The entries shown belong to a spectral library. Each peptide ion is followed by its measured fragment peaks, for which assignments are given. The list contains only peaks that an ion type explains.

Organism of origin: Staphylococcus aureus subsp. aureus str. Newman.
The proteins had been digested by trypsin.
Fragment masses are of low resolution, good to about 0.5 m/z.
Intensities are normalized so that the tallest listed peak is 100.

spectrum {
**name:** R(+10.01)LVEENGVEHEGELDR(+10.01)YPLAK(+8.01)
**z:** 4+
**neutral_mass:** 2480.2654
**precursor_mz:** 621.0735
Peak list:
379.32|11 "b3"
383.33|15 "y6++"
482.66|30 "y12+++"
497.33|14 "y8++ or b13+++"
558.77|12 "y14+++"
577.83|24 "y15+++"
587.47|20 "b10++"
590.41|23 "y10++"
651.87|18 "b11++"
654.73|31 "y11++"
682.79|28 "b17+++"
723.50|74 "y12++"
752.97|64 "b19+++"
776.45|85 "b20+++"
788.06|100 "y13++"
808.50|41 "b7"
837.61|21 "y14++"
859.02|19 "b15++"
865.95|14 "y15++"
907.54|12 "b8"
1023.86|11 "b17++"
}
Estimated probability: 99%